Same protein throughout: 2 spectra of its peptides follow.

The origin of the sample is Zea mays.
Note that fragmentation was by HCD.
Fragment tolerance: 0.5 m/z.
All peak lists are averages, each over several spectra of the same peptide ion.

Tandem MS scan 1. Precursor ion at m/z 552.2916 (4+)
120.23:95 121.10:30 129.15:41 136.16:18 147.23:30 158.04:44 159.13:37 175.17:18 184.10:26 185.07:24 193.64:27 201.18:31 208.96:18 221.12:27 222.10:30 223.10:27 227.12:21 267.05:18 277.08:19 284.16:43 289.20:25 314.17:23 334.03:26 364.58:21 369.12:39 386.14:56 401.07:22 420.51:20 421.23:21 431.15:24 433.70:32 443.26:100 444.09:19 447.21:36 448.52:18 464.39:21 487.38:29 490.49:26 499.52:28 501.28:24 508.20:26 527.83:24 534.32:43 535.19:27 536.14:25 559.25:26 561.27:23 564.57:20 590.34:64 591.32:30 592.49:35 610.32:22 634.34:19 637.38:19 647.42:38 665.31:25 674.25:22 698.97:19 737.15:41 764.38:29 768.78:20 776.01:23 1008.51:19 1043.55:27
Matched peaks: 175.17 y1 | 289.20 y3 | 386.14 y4 | 193.64 y4(2+) | 443.26 y5 | 222.10 y5(2+) | 590.34 y6 | 737.15 y7 | 227.12 b2 | 665.31 b6 | 764.38 b7 | 431.15 b8(2+) | 447.21 b4-H2O | 647.42 b6-H2O | 637.38 a6 | 369.12 y7(2+) or y4-NH3 | 120.23 immonium F | 444.09 y5 M+1 | 591.32 y6 M+1
Peptide call: ILHTISVPGEFQFFFGPGGR
Confidence: 99%
Could also be: nothing close

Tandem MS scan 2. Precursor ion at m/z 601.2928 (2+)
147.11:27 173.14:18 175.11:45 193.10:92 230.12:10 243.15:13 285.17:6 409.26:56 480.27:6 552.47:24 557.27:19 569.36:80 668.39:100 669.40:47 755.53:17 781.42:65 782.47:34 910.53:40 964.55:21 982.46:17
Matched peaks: 175.11 y1 | 409.26 y3 | 569.36 y4 | 668.39 y5 | 781.42 y6 | 910.53 y7 | 964.55 y8-NH3 | 193.10 a2 | 669.40 y5 M+1 | 782.47 y6 M+1
Peptide call: GYAEIVC(cam)PHR
Confidence: 99%
Could also be: nothing close

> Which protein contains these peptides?
Globulin-1 S allele (GLB1, P15590).

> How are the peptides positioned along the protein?
ILHTISVPGEFQFFFGPGGR (217-236), GYAEIVCPHR (375-384).

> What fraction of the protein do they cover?
30 of its 573 residues (5%).